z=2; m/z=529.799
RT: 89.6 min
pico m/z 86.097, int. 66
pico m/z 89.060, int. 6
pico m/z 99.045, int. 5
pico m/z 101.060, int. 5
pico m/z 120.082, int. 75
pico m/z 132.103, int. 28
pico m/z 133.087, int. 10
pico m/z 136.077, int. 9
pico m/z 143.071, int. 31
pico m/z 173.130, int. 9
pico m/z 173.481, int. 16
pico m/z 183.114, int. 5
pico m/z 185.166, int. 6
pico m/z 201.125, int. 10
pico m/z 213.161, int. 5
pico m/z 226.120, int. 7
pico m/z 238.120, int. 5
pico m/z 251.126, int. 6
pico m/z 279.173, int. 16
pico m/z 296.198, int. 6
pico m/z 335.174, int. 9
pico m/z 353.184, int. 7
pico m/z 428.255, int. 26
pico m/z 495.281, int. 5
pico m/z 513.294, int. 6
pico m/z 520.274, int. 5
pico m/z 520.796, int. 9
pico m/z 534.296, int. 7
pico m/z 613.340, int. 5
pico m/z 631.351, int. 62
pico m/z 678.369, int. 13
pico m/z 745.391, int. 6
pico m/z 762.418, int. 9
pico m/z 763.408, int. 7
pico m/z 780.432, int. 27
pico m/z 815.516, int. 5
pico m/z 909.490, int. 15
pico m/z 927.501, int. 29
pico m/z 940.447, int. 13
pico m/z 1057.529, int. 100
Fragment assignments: L/I immonium = 86.097 | F immonium = 120.082 | y1 = 132.103 | a2 = 173.130 | b2-H2O = 183.114 | b2 = 201.125 | y2 = 279.173 | b3-H2O = 296.198 | internal-PPGT = 353.184 | b4 = 428.255 | parent-H2O^2 = 520.796 | y5 = 534.296 | y6-H2O = 613.340 | y6 = 631.351 | y7 = 745.391 | b8-H2O = 762.418 | b8-NH3 = 763.408 | b8 = 780.432 | b9-H2O = 909.490 | b9 = 927.501
Peptide matches: {"VTLNPPGTFL": 0.99}
Modifications: none; Chemical formula: C50H79N11O14; Backbone bonds with an ion: 6 of 9; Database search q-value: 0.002; Organism: Homo sapiens; Neutral mass: 1057.583 Da

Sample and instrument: Taxonomy: Homo sapiens. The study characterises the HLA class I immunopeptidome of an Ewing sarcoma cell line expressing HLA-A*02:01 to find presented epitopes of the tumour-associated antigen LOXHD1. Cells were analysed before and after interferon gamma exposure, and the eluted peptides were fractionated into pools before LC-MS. Sample details: run type: fraction series; strain: SK-N-MC expressing HLA-A*02:01; material: cells; health: Ewing sarcoma; treatment: untreated; extract: HLA class I peptides (bb7.2 immunoprecipitation); fraction: 6. Data were acquired on peptides that had not been treated with a protease. Instrument: Orbitrap Fusion.